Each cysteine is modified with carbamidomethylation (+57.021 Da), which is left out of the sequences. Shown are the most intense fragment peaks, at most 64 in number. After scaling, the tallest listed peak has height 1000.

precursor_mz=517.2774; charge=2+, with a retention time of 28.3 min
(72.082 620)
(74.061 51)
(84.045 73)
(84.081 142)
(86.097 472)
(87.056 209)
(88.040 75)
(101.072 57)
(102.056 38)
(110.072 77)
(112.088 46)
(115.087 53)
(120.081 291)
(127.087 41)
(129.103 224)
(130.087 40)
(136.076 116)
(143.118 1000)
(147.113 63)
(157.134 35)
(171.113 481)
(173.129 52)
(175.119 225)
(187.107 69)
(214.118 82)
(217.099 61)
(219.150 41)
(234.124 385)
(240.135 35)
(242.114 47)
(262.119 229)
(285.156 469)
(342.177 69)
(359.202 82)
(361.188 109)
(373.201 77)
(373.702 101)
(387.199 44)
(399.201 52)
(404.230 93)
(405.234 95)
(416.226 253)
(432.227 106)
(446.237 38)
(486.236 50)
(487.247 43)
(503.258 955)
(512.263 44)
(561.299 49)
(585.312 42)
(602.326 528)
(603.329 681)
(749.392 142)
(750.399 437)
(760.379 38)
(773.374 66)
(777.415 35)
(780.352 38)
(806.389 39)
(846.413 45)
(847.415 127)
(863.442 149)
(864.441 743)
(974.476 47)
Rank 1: AVNFVSGPSR (99%)
Explained intensity: 60% | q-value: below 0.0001 | Neutral mass: 1032.540 Da | Order taken from the database: A1-V2, P8-S9
Marked peaks:
143.118 a2
503.258 y5
72.082 imm(V)
602.326 y6
171.113 b2
285.156 b3
234.124 internal-NF-CO
120.081 imm(F)
416.226 y4
262.119 internal-NF
175.119 y1
87.056 imm(N)
863.442 y8
749.392 y7
361.188 internal-VNF
432.227 b4
404.230 a4
214.118 internal-VN
359.202 y3
342.177 y3-NH3
187.107 internal-VS
399.201 y4-NH3
486.236 y5-NH3
242.114 internal-SGP
112.088 imm(R-NH3)
846.413 y8-NH3

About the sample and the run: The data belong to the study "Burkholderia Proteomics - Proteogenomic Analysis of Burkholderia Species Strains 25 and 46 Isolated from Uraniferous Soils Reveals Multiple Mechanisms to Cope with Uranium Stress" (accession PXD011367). Taxonomy: Burkholderia sp. H5.7(2011). Conditions of this sample: strain: SRS-46; genome: SAMN08567954; material: cells; treatment: uranyl nitrate; dose: 1000 µM uranium; time: 1 day; medium: 4 M medium with 0.04% yeast extract. Proteolytic enzyme: trypsin. Acquisition was done on Q Exactive.